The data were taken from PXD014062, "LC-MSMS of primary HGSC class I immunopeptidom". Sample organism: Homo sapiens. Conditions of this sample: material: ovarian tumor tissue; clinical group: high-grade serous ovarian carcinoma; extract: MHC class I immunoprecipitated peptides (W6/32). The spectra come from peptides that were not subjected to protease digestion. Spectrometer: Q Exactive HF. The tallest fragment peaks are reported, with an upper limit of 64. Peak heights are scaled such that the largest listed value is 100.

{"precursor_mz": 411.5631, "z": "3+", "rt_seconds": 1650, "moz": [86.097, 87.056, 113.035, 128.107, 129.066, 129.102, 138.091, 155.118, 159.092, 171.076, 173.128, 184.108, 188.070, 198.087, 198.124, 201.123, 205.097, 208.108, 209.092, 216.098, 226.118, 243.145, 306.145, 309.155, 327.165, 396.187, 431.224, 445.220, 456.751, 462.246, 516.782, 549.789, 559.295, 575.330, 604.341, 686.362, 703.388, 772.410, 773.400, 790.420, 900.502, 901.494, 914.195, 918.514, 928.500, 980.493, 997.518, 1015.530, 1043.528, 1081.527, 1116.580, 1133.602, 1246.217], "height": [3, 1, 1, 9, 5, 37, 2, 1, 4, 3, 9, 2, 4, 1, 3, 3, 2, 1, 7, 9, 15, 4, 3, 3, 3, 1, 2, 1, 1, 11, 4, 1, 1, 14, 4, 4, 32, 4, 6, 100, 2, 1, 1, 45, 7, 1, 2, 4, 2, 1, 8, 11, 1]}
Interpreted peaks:
205.10  y1
306.15  y2
462.25  y3
575.33  y4
703.39  y5
790.42  y6
918.51  y7
516.78  y8^2
1133.60  y9
201.12  b2
445.22  y3-17
686.36  y5-17
772.41  y6-18
773.40  y6-17
900.50  y7-18
901.49  y7-17
1015.53  y8-17
1116.58  y9-17
173.13  a2
198.09  int TN-18
216.10  int TN
243.15  int NK
431.22  int TNKS
86.10  immonium L/I
87.06  immonium N
159.09  immonium W
Possible identities:
#1 VTNKSQIRTW [99%]
Modifications: none
Chemical formula: C54H89N17O16
Bonds covered: 9 of 9
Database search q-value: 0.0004
Organism: Homo sapiens
Residues whose order the peaks leave open: none